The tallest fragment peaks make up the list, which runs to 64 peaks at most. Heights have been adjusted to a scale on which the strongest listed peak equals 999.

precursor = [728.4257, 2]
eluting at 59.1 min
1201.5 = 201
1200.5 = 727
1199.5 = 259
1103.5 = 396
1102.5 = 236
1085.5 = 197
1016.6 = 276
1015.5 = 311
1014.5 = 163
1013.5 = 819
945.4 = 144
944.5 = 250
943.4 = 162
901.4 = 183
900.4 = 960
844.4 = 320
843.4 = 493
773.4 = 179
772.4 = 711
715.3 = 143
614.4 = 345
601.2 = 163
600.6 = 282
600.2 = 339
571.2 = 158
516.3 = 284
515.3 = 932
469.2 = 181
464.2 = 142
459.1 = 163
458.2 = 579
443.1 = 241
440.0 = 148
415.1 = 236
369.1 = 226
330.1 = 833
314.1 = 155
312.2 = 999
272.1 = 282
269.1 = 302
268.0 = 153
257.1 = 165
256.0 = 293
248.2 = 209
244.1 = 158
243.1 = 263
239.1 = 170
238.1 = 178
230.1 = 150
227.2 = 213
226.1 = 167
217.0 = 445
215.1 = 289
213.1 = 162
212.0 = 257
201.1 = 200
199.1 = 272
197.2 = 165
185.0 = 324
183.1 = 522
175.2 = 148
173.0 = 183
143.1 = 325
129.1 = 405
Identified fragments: 248.2 = y2 | 458.2 = y4 | 515.3 = y5 | 614.4 = y6 | 715.3 = y7 | 772.4 = y8 | 843.4 = y9 | 900.4 = y10 | 1013.5 = y11 | 201.1 = b2 | 330.1 = b3 | 443.1 = b4 | 129.1 = y1-H2O | 230.1 = y2-H2O | 183.1 = b2-H2O | 312.2 = b3-H2O | 173.0 = a2 | 415.1 = a4 | 459.1 = y4 isotope | 516.3 = y5 isotope | 773.4 = y8 isotope | 844.4 = y9 isotope | 901.4 = y10 isotope | 1014.5 = y11 isotope
Assignment: ISEILGAGTVGPLTK (0.99)
Modifications: none; Chemical formula: C65H114N16O21; Bond coverage: 11 of 14; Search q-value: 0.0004; Neutral mass: 1454.837 Da; Stretches of unproven order: I1-S2, P12-L13, T14-K15

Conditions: Protein cleavage by trypsin. Fragmentation was done with HCD. Expect fragment mass errors of up to 0.5 m/z.